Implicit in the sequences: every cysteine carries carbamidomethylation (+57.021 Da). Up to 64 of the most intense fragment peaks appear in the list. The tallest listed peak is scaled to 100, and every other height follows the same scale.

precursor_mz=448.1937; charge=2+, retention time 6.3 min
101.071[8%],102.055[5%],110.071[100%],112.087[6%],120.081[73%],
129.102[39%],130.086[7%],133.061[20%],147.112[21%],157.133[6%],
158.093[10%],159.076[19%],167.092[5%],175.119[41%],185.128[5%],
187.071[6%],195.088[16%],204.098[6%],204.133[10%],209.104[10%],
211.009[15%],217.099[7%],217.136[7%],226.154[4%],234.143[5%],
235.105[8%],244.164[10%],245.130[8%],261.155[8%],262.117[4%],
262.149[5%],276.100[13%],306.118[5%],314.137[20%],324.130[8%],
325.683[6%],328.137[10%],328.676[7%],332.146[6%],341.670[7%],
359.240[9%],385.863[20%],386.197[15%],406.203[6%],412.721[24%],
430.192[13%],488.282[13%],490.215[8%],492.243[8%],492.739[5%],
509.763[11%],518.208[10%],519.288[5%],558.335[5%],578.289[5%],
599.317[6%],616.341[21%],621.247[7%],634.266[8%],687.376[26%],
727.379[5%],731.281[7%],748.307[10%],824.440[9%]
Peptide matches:
#1 FNDEENK (prob. 90%)
Modifications: none
Calculated monoisotopic mass: 894.3719 Da
Matched intensity: 22%
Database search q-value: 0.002
Protein match: Eukaryotic translation initiation factor 3 subunit G (EIF3G1, F4J6A1)
Location: 48-54
Taxon: Arabidopsis thaliana
Observed mass: 894.373 Da
Order taken from the database: D3-E5
Labelled peaks:
  147.112 y1
  261.155 y2
  634.266 y5
  748.307 y6
  262.117 b2
  129.102 y1-H2O
  130.086 y1-NH3
  731.281 y6-NH3
  102.055 imm E
  120.081 imm F
Probably mixed in: DAHGHHAQEALR [z=3] - y1 175.119, b2 187.071, b3 324.130, y3 359.240, y4 488.282, b5 518.208, y5 616.341, y6 687.376

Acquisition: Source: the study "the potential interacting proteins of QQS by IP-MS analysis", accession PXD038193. This sample is of Arabidopsis thaliana origin. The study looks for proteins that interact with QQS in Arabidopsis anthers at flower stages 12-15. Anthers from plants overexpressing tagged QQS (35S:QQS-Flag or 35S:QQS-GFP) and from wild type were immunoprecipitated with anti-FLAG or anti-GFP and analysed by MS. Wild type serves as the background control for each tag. Sample conditions: material: anthers; time: flower stage 12-15; genotype: QQS overexpression (35S:QQS-Flag); extract: anti-FLAG immunoprecipitation. Protease for the digest: trypsin. The mass spectrometer used was LTQ, with HCD as the fragmentation method.